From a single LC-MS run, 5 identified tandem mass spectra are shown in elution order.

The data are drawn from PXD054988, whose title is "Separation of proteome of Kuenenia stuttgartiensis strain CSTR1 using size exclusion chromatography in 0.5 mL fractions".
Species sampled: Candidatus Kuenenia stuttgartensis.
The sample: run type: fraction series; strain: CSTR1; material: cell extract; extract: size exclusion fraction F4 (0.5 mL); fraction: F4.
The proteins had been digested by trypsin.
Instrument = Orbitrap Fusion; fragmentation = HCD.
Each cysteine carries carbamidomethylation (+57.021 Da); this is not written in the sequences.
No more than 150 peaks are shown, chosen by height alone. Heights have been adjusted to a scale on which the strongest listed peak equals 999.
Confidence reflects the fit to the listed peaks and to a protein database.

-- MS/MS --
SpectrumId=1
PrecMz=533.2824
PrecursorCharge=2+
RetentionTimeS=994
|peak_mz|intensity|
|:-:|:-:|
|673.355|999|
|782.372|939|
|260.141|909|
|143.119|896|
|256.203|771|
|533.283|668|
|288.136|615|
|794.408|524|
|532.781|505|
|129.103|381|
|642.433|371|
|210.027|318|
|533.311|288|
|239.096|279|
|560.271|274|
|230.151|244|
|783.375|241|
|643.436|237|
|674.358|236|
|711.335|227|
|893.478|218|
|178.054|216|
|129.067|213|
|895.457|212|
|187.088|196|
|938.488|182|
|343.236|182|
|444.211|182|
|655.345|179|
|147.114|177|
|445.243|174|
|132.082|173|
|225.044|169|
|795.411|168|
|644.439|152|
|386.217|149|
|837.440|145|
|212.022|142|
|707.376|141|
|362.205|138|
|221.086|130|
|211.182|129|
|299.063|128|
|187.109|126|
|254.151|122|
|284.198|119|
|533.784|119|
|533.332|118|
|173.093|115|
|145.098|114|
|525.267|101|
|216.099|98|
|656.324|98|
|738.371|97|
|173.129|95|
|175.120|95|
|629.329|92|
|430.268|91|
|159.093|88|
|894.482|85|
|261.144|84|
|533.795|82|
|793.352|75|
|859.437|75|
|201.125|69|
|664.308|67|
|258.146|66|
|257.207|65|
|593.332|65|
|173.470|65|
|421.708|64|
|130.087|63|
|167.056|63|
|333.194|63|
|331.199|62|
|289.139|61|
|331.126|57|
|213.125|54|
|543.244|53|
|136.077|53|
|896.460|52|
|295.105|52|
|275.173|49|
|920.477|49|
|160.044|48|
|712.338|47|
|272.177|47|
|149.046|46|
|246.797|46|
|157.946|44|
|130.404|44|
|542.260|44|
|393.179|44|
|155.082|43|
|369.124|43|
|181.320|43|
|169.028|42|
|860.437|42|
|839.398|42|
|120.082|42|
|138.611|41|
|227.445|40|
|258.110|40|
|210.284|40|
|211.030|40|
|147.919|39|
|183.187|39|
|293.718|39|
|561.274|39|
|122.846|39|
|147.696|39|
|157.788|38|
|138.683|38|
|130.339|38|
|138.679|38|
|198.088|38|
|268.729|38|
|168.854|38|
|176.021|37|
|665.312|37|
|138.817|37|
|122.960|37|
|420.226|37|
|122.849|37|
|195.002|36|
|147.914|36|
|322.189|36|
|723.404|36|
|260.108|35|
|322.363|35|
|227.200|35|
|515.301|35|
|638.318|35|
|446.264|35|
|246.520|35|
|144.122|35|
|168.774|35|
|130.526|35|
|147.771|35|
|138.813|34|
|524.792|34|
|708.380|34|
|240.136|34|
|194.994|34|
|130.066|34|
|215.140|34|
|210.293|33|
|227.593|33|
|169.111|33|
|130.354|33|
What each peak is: 129.103 = y1-18, 130.087 = y1-17, 136.077 = imm Y, 145.098 = a2, 147.114 = y1, 155.082 = b2-18, 173.093 = b2, 254.151 = b3-18, 343.236 = y3, 430.268 = y4, 533.283 = prec^2, 533.784 = prec^2 iso1, 593.332 = y5, 707.376 = y6, 708.380 = y6 iso1, 794.408 = y7, 795.411 = y7 iso1, 893.478 = y8, 894.482 = y8 iso1
Best candidate: ATVSNYSPVK, probable, 90%

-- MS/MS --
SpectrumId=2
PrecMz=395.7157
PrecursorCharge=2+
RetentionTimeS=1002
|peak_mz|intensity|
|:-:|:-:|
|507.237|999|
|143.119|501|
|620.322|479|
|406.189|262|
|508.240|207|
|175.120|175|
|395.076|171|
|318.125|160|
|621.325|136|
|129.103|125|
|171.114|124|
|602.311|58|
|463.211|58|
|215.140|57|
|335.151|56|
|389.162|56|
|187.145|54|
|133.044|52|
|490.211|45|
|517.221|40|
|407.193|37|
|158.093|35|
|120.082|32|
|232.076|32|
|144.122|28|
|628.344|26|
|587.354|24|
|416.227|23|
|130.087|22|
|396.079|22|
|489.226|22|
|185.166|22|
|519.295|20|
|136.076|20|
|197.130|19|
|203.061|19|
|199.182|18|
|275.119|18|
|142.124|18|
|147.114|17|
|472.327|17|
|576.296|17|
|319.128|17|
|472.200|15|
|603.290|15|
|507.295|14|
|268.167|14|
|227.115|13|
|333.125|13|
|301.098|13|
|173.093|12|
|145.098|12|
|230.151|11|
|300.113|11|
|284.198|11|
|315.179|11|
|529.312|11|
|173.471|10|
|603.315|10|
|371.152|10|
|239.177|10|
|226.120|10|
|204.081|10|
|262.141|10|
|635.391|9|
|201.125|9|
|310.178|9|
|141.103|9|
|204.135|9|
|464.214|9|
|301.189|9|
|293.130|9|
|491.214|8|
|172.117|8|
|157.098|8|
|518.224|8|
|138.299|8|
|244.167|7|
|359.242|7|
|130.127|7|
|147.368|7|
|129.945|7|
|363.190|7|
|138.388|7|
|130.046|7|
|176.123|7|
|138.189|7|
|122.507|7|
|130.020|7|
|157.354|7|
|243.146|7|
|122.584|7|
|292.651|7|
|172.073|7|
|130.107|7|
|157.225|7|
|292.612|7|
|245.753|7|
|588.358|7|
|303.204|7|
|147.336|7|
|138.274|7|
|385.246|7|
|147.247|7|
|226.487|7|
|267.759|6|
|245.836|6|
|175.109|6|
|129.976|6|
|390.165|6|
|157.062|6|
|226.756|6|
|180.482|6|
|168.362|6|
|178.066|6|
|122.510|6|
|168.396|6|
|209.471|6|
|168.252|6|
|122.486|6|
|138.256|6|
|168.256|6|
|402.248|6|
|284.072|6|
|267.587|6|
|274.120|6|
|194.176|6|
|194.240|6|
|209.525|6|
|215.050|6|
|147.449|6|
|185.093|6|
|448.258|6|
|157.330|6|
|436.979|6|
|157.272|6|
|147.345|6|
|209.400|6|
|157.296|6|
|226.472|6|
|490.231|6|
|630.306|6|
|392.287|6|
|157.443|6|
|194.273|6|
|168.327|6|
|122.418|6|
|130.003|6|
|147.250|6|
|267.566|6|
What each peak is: 133.044 = imm C(cam), 143.119 = a2, 144.122 = a2 iso1, 145.098 = int. TA-28, 158.093 = y1-17, 171.114 = b2, 172.117 = b2 iso1, 173.093 = int. TA, 175.120 = y1, 176.123 = y1 iso1, 187.145 = int. IT-28, 197.130 = int. IT-18, 204.081 = int. AC-28, 215.140 = int. IT, 232.076 = int. AC, 284.198 = b3, 318.125 = y2-17, 319.128 = y2-17 iso1, 333.125 = int. TAC, 335.151 = y2, 385.246 = b4, 389.162 = y3-17, 390.165 = y3-17 iso1, 406.189 = y3, 407.193 = y3 iso1, 489.226 = y4-18, 490.211 = y4-17, 490.231 = y4-18 iso1, 491.214 = y4-17 iso1, 507.237 = y4, 508.240 = y4 iso1, 602.311 = y5-18, 603.290 = y5-17, 603.315 = y5-18 iso1, 620.322 = y5, 621.325 = y5 iso1
Best candidate: GLITACR, confident, 99%

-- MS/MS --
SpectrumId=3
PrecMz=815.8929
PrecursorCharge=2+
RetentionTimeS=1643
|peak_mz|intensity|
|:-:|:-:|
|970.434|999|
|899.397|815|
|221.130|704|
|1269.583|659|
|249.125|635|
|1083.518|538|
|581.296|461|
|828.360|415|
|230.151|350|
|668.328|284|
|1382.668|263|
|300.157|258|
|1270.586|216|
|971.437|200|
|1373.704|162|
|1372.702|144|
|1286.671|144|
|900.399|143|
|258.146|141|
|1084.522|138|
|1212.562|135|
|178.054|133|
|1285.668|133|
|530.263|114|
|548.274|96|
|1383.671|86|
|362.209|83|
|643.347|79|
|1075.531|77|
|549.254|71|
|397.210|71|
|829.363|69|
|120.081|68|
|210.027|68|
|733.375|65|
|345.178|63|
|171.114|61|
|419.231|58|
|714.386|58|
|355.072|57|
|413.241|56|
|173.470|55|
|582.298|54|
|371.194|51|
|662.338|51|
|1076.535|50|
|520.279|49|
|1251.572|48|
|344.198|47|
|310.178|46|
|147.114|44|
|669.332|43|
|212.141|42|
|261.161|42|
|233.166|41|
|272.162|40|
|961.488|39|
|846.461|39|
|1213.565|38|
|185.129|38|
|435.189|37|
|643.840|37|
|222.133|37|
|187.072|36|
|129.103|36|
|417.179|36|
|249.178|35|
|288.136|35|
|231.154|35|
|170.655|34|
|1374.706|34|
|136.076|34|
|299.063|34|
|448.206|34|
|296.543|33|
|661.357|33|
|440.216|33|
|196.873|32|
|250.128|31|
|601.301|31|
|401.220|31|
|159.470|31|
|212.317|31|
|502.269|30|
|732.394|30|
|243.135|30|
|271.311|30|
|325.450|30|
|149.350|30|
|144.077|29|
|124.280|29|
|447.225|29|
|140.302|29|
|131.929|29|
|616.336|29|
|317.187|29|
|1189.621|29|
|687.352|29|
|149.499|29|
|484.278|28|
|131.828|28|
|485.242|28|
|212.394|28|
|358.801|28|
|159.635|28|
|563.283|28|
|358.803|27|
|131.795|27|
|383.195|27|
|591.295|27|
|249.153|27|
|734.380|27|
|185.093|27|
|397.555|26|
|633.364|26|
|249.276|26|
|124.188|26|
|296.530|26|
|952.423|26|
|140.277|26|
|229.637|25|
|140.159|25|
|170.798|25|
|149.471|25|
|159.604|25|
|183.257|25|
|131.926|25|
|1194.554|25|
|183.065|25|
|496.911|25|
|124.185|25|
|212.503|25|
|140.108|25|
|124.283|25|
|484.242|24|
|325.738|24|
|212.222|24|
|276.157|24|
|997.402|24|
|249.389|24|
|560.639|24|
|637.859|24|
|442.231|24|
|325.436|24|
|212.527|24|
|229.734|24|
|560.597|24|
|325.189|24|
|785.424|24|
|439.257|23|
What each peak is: 120.081 = imm F, 129.103 = y1-18, 136.076 = imm Y, 147.114 = y1, 171.114 = int. LG, 185.093 = int. SP, 185.129 = int. LA, 187.072 = int. GE, 221.130 = a2, 222.133 = a2 iso1, 233.166 = int. FL-28, 243.135 = int. EL, 249.125 = b2, 261.161 = int. FL, 300.157 = int. LGE, 310.178 = y2, 344.198 = b3-18, 362.209 = b3, 371.194 = int. GELA, 397.210 = y3, 401.220 = b4-18, 413.241 = int. LGEL, 419.231 = b4, 435.189 = int. PSSY, 447.225 = int. FLGE, 484.242 = y4, 520.279 = a5, 530.263 = b5-18, 548.274 = b5, 563.283 = y5-18, 581.296 = y5, 582.298 = y5 iso1, 633.364 = a6, 643.347 = b6-18, 661.357 = b6, 668.328 = y6, 669.332 = y6 iso1, 714.386 = b7-18, 732.394 = b7, 785.424 = b8-18, 828.360 = y7, 829.363 = y7 iso1, 899.397 = y8, 900.399 = y8 iso1, 952.423 = y9-18, 970.434 = y9, 971.437 = y9 iso1, 1083.518 = y10, 1084.522 = y10 iso1, 1194.554 = y11-18, 1212.562 = y11, 1213.565 = y11 iso1, 1251.572 = y12-18, 1269.583 = y12, 1270.586 = y12 iso1, 1382.668 = y13, 1383.671 = y13 iso1
Best candidate: TFLGELAACSPSSYK, confident, 99%

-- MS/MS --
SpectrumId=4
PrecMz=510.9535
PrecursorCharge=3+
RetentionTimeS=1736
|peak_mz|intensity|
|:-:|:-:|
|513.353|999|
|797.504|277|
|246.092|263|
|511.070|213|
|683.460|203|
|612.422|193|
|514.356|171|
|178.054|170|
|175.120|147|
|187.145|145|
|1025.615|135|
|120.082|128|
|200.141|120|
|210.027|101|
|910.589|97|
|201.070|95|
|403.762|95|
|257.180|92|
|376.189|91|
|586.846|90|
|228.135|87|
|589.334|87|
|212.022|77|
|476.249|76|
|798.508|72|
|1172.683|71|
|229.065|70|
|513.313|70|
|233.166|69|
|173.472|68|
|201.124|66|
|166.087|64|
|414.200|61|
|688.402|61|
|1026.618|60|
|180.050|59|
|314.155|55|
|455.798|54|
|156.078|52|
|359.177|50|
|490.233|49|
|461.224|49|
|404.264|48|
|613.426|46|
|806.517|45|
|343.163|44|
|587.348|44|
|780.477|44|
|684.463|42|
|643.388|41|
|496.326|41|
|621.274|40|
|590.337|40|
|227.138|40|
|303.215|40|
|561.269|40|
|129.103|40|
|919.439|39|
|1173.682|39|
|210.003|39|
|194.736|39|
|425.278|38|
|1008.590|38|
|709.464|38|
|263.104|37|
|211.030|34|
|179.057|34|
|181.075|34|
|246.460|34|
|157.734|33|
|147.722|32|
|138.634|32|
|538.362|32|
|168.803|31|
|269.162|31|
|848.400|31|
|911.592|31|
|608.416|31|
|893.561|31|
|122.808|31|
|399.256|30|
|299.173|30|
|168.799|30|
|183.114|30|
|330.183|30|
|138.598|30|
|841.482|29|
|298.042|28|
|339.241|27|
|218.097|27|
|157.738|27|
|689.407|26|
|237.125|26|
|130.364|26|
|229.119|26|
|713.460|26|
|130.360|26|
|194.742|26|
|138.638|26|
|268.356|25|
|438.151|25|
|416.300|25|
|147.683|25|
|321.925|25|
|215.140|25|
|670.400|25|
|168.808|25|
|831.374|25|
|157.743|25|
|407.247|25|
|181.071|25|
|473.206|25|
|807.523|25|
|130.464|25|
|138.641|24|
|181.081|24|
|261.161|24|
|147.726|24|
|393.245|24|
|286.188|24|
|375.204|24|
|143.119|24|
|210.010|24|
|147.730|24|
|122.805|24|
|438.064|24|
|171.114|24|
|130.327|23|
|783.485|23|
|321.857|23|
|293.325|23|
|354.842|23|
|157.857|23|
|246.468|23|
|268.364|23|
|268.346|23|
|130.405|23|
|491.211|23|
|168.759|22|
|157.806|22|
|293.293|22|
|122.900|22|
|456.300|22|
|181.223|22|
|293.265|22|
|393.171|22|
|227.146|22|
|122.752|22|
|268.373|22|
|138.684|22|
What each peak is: 120.082 = imm F, 143.119 = int. AV-28, 171.114 = int. AV, 175.120 = y1, 200.141 = y3-17^2, 201.124 = int. DL-28, 218.097 = a2, 228.135 = int. NL, 229.065 = b2-17, 229.119 = int. DL, 233.166 = int. LF-28, 246.092 = b2, 257.180 = y4^2, 261.161 = int. LF, 263.104 = int. FD, 286.188 = y2-17, 299.173 = int. LNA, 303.215 = y2, 339.241 = int. PIK, 343.163 = int. DLN, 359.177 = b3, 375.204 = int. NLF, 376.189 = int. LFD, 399.256 = y7^2, 414.200 = int. DLNA, 416.300 = y3, 455.798 = y8^2, 456.300 = y8^2 iso1, 490.233 = int. NLFD, 496.326 = y4-17, 513.313 = y9^2, 513.353 = y4, 514.356 = y4 iso1, 586.846 = y10^2, 587.348 = y10^2 iso1, 612.422 = y5, 613.426 = y5 iso1, 621.274 = b5, 643.388 = y11^2, 683.460 = y6, 684.463 = y6 iso1, 780.477 = y7-17, 797.504 = y7, 798.508 = y7 iso1, 831.374 = b7-17, 848.400 = b7, 893.561 = y8-17, 910.589 = y8, 911.592 = y8 iso1, 919.439 = b8, 1008.590 = y9-17, 1025.615 = y9, 1026.618 = y9 iso1, 1172.683 = y10, 1173.682 = y10 iso1
Best candidate: MNLFDLNAVPIKR, confident, 99%

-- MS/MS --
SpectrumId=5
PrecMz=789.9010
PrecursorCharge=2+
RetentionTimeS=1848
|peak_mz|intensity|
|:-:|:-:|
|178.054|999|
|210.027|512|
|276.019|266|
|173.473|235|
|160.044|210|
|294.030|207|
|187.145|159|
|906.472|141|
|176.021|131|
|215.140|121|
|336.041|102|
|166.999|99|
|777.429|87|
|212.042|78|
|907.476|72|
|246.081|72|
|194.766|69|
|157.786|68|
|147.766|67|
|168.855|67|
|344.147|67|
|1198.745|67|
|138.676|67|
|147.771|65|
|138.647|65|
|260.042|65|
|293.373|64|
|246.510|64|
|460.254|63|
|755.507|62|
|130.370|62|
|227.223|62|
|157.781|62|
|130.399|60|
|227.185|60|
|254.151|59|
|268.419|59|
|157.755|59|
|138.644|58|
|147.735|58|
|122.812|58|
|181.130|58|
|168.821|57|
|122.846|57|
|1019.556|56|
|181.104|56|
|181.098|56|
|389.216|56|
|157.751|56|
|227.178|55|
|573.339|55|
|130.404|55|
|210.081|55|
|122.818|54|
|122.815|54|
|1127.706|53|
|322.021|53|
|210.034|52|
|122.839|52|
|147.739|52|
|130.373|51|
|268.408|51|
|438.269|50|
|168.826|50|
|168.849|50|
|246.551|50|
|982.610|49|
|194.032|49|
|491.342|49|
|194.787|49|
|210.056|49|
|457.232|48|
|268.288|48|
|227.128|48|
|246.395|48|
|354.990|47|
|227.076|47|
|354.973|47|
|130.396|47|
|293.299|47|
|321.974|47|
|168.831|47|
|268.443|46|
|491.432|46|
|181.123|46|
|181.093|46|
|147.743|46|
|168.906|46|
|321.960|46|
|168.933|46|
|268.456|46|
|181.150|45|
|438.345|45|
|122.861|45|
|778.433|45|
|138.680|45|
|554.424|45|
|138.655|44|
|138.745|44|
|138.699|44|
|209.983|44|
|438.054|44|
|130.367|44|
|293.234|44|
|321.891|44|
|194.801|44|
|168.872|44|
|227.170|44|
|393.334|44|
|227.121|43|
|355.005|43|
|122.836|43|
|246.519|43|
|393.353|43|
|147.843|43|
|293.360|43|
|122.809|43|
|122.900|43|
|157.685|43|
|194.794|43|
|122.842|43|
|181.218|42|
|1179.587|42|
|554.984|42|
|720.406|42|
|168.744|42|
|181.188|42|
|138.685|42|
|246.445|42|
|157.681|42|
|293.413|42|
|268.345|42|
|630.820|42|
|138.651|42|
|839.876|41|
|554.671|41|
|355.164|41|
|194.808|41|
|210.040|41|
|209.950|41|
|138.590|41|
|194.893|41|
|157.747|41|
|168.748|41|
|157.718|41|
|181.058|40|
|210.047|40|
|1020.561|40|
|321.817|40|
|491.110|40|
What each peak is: 187.145 = a2, 215.140 = b2, 389.216 = y3, 460.254 = y4, 573.339 = y5, 720.406 = y6, 777.429 = y7, 778.433 = y7 iso1, 906.472 = y8, 907.476 = y8 iso1, 1019.556 = y9, 1020.561 = y9 iso1, 1179.587 = y10
Best candidate: TLANCIEGFLANQK, probable, 90%